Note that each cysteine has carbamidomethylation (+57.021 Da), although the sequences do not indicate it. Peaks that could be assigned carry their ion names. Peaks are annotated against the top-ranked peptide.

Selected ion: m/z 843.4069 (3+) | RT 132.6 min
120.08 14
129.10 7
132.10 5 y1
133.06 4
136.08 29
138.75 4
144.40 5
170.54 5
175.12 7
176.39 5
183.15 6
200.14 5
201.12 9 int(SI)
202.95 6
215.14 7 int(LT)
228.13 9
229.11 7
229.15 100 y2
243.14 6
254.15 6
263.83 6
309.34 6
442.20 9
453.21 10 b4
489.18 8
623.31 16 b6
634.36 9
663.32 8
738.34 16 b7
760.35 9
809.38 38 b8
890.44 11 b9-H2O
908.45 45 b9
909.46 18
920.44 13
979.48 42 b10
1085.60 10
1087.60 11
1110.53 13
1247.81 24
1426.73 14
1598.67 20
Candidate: HDSIGIDAVAM[Oxidation]CVNDILTTGAEPL
P(correct): 90%
Molecular formula: C106H174N28O39S2; Calculated mass: 2527.1934 Da; Mass error: +2.1 ppm; Share of listed intensity explained: 49%; Cleavages seen: 8 of 23; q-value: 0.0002; Protein: Phosphoribosylformylglycinamidine cyclo-ligase (purM, P67721); Measured neutral mass: 2527.199 Da; Cleavage: one end was not made by the enzyme

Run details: Biological source: Staphylococcus aureus. The proteins were cleaved with trypsin. Note that the instrument was Orbitrap Fusion Lumos.